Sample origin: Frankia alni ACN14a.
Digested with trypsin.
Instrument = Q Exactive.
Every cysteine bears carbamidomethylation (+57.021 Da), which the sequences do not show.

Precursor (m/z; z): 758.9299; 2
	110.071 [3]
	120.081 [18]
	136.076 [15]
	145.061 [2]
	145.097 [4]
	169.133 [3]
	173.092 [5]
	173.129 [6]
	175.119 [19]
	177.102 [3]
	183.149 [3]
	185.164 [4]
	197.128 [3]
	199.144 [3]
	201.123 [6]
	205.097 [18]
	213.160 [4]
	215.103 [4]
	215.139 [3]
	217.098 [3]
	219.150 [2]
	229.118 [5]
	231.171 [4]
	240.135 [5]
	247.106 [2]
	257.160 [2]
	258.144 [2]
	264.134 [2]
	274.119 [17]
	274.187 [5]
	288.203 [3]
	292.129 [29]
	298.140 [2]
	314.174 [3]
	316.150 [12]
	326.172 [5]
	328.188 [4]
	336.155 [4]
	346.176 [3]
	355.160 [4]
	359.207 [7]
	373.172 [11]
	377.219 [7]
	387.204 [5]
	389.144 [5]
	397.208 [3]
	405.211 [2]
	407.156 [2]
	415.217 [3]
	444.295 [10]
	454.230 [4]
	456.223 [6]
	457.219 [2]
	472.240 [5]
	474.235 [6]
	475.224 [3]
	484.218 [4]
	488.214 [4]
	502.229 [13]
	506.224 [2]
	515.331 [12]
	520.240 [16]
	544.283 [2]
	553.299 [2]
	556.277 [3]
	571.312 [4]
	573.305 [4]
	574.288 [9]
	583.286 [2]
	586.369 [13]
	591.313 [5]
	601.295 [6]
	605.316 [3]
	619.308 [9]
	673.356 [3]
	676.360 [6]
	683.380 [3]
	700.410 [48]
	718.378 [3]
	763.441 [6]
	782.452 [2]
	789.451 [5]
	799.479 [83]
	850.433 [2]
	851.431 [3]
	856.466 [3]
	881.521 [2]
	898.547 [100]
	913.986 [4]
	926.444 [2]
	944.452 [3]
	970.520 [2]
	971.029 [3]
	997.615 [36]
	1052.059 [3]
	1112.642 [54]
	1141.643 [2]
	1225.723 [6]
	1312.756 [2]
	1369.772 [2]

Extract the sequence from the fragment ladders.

The precursor is at m/z 758.9299, its charge is 2+, and its neutral mass is 1515.845 Da.

y series | from C-terminus | start H2O + H+ (19.018):
y1 175.119: +156.101 = R
y2 274.187: +99.068 = V
y4 444.295: +170.108 = perhaps A + V, or G + L/I (order unknown)
y5 515.331: +71.036 = A
y6 586.369: +71.038 = A
y7 700.410: +114.041 = N
y8 799.479: +99.069 = V
y9 898.547: +99.068 = V
y10 997.615: +99.068 = V
y11 1112.642: +115.027 = D
y12 1225.723: +113.081 = L/I
y13 1312.756: +87.033 = S
y14 1369.772: +57.016 = G
Gap between the last y ion and the whole peptide (MH+): 147.08 = F

From the N-terminus, the b series, with one proton (1.007) as its origin:
b2 205.097: +204.090 = perhaps F + G (order unknown)
b3 292.129: +87.032 = S
b4 405.211: +113.082 = L/I
b5 520.240: +115.029 = D
b6 619.308: +99.068 = V
b7 718.378: +99.070 = V

What the steps support is FGSLDVVVNAA<gap 170.108>VR; they leave the rest open. I and L are not distinguished.

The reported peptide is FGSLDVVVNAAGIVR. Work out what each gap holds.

GI accounts for the 170.108 gap (calc. 170.106).
Peptide mass: 1515.841 Da (calculated).

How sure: very strong
Identified fragments: 120.081 imm(F) | 145.061 int GS | 173.129 int SL-CO | 175.119 y1 | 177.102 a2 | 185.164 int IV-CO | 199.144 int VV | 201.123 int SL | 205.097 b2 | 213.160 int IV | 215.103 int DV | 229.118 int LD | 240.135 int GSL-H2O | 257.160 y2-NH3 | 258.144 int GSL | 264.134 a3 | 274.119 b3-H2O | 274.187 y2 | 292.129 b3 | 298.140 int SLD-H2O | 316.150 int SLD | 328.188 int LDV | 373.172 int GSLD | 377.219 a4 | 387.204 b4-H2O | 405.211 b4 | 415.217 int SLDV | 444.295 y4 | 502.229 b5-H2O | 515.331 y5 | 520.240 b5 | 586.369 y6 | 591.313 a6 | 601.295 b6-H2O | 619.308 b6 | 683.380 y7-NH3 | 700.410 y7 | 718.378 b7 | 782.452 y8-NH3 | 799.479 y8 | 881.521 y9-NH3 | 898.547 y9 | 997.615 y10 | 1112.642 y11 | 1225.723 y12 | 1312.756 y13 | 1369.772 y14